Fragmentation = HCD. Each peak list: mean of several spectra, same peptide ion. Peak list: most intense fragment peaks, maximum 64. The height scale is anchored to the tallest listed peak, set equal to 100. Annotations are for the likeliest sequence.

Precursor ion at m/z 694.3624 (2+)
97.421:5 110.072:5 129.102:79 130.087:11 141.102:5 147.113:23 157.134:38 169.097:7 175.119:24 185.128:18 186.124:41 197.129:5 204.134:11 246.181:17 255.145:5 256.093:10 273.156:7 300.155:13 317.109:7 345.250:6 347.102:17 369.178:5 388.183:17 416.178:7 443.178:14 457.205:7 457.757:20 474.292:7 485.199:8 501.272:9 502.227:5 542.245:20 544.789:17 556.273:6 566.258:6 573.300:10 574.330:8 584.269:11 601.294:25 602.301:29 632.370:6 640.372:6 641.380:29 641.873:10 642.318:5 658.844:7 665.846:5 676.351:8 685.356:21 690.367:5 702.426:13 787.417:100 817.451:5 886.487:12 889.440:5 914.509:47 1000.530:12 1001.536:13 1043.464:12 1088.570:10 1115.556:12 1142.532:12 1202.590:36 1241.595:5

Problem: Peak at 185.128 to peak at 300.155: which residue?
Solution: They sit 115.027 apart, and that matches aspartate (D) (residue mass 115.027).

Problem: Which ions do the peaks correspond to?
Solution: {"y1": 175.119, "y5": 574.330, "y6": 702.426, "y7": 817.451, "y8": 914.509, "y8++": 457.757, "y9": 1001.536, "y9++": 501.272, "y10": 1088.570, "y10++": 544.789, "y11++": 602.301, "y12++": 658.844, "b2": 185.128, "b3": 300.155, "b4-H2O": 369.178, "a2": 157.134, "precursor-H2O++": 685.356}

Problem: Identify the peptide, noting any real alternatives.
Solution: AIDSSPDKANLTR (almost certain)

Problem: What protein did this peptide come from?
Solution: Uncharacterized protein YiiQ (yiiQ, P32160), residues 67 to 79.

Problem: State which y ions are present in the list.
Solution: y1, y5, y6, y7, y8, y9, y10, y11 and y12.

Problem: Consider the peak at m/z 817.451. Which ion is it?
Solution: The ion y7 accounts for m/z 817.451: the last 7 residues (DKANLTR), charge 1+.

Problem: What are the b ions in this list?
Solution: b2 and b3.